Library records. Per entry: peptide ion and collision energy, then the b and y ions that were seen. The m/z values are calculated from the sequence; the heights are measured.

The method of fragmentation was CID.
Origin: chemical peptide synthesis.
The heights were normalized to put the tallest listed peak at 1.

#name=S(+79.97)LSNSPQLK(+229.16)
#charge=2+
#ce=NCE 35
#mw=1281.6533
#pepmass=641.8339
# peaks
714.471=1.000 = y4
376.276=0.690 = y1
569.197=0.620 = b5
801.503=0.370 = y5
501.793=0.300 = y7++
617.418=0.290 = y3
489.360=0.220 = y2
357.739=0.140 = y4++
915.546=0.140 = y6
907.392=0.120 = b8
458.277=0.070 = y6++
281.090=0.060 = b2
401.255=0.060 = y5++
794.308=0.060 = b7
482.165=0.050 = b4
558.335=0.050 = y8++
368.122=0.040 = b3
1002.578=0.020 = y7
666.249=0.010 = b6

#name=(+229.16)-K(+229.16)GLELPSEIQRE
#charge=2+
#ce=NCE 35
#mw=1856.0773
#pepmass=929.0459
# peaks
886.576=1.000 = b4
971.516=0.790 = y8
855.519=0.730 = b11++
858.432=0.650 = y7
656.897=0.570 = b8++
999.660=0.510 = b5
1270.664=0.450 = y11
1312.788=0.350 = b8
587.428=0.300 = b1
545.304=0.250 = y4
757.534=0.200 = b3
713.440=0.180 = b9++
777.469=0.160 = b10++
1100.558=0.140 = y9
1425.872=0.120 = b9
644.450=0.090 = b2
1213.642=0.090 = y10
674.347=0.060 = y5
592.376=0.050 = b7++
1183.745=0.050 = b7
1553.930=0.050 = b10
432.220=0.040 = y3
761.379=0.040 = y6
381.193=0.030 = y6++
429.719=0.030 = y7++
548.860=0.030 = b6++
304.162=0.020 = y2
486.261=0.020 = y8++

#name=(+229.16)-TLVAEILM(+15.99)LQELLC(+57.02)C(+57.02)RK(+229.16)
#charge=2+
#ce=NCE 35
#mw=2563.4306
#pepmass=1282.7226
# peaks
1011.541=1.000 = y14++
743.450=0.400 = b5
856.534=0.400 = b6
969.618=0.400 = b7
1207.649=0.300 = y7
543.370=0.200 = b3
614.407=0.200 = b4
852.438=0.200 = y4
965.522=0.200 = y5
1078.606=0.200 = y6
1229.738=0.200 = b9
1335.707=0.200 = y8
1448.792=0.200 = y9
376.276=0.100 = y1
854.959=0.100 = y11++
1116.654=0.100 = b8

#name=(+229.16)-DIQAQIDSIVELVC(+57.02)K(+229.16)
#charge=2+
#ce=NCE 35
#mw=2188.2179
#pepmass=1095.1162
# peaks
1013.547=1.000 = b7
1176.686=0.980 = y8
785.435=0.530 = b5
1291.713=0.520 = y9
976.570=0.460 = y6
536.306=0.410 = y2
1404.797=0.370 = y10
877.501=0.360 = y5
586.340=0.350 = b3
1441.774=0.340 = b11
898.520=0.330 = b6
748.459=0.300 = y4
1603.893=0.300 = y12
1312.731=0.290 = b10
1532.856=0.250 = y11
657.377=0.240 = b4
1213.663=0.240 = b9
635.375=0.230 = y3
1653.926=0.230 = b13
1554.858=0.220 = b12
458.281=0.160 = b2
345.197=0.150 = b1
1731.951=0.130 = y13
1845.035=0.120 = y14
1100.578=0.110 = b8
376.276=0.080 = y1
1813.957=0.060 = b14

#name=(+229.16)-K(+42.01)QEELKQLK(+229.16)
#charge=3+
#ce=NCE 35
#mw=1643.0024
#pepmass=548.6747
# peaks
376.276=1.000 = y1
634.874=0.670 = b8++
617.418=0.590 = y3
514.303=0.490 = b6++
489.360=0.480 = y2
578.332=0.400 = b7++
528.334=0.120 = b2
745.513=0.090 = y4
429.802=0.070 = y5++
494.324=0.070 = y6++
786.419=0.060 = b4
657.377=0.050 = b3
393.713=0.040 = b4++
400.276=0.040 = b1
264.671=0.030 = b2++
373.260=0.030 = y4++
558.845=0.030 = y7++
858.597=0.030 = y5
188.642=0.020 = y1++
329.192=0.020 = b3++
450.255=0.020 = b5++
622.874=0.020 = y8++
309.213=0.010 = y3++

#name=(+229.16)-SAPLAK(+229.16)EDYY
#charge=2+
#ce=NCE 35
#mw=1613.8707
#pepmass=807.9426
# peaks
635.874=1.000 = b8++
1227.646=0.180 = y8
717.406=0.120 = b9++
578.361=0.080 = b7++
388.239=0.070 = b2
317.202=0.050 = b1
1298.683=0.050 = y9
513.839=0.040 = b6++
598.376=0.040 = b4
1017.509=0.040 = y6
946.472=0.030 = y5
669.413=0.020 = b5
1130.593=0.010 = y7